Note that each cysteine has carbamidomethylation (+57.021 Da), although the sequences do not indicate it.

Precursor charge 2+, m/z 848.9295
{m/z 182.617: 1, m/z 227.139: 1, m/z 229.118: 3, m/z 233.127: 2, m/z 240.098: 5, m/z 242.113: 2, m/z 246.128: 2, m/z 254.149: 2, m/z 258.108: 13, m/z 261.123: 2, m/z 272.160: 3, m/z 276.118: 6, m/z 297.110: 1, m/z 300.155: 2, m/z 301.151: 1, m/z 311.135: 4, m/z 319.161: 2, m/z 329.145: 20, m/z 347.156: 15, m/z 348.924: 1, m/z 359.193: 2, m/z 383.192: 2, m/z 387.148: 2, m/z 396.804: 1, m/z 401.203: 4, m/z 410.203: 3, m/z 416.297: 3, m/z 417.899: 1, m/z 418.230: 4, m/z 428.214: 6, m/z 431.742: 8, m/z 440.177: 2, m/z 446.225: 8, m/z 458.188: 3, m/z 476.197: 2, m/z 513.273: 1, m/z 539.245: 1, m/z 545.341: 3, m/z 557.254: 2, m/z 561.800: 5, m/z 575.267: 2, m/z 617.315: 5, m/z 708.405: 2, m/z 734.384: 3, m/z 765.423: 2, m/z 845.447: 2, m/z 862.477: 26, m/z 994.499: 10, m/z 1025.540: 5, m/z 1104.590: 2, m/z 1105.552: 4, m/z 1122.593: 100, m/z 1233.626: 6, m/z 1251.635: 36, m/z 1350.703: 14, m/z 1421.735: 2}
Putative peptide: SSTAVEPYPGYELRK (confident, 99%)
Formula: C76H117N19O25
Monoisotopic mass: 1695.8468 Da
Intensity explained: 86%
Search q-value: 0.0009
From protein: NADH-ubiquinone oxidoreductase-like protein (CTHT_0046020, G0S9I6)
Species: Chaetomium thermophilum
Precursor neutral mass: 1695.844 Da
Peptide ends: one end was not made by the enzyme
What each peak is: 229.118 -> int. VE | 233.127 -> int. PY-CO | 254.149 -> int. TAV-H2O | 258.108 -> b3-H2O+ | 261.123 -> int. PY | 272.160 -> int. TAV | 276.118 -> b3+ | 300.155 -> int. AVE | 319.161 -> a4+ | 329.145 -> b4-H2O+ | 347.156 -> b4+ | 359.193 -> int. STAV | 401.203 -> int. TAVE | 416.297 -> y3+ | 418.230 -> a5+ | 428.214 -> b5-H2O+ | 431.742 -> y7++ | 446.225 -> b5+ | 513.273 -> y8++ | 545.341 -> y4+ | 557.254 -> b6-H2O+ | 561.800 -> y9++ | 575.267 -> b6+ | 617.315 -> y10-H2O++ | 708.405 -> y5+ | 765.423 -> y6+ | 845.447 -> y7-NH3+ | 862.477 -> y7+ | 1025.540 -> y8+ | 1104.590 -> y9-H2O+ | 1122.593 -> y9+ | 1233.626 -> y10-H2O+ | 1251.635 -> y10+ | 1350.703 -> y11+ | 1421.735 -> y12+

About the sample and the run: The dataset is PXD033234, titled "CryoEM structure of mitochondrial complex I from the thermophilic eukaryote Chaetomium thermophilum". The analysed material came from Thermochaetoides thermophila. The sample: material: purified mitochondrial complex I. enzyme=trypsin. Recorded with HCD fragmentation (instrument: Orbitrap Fusion Lumos).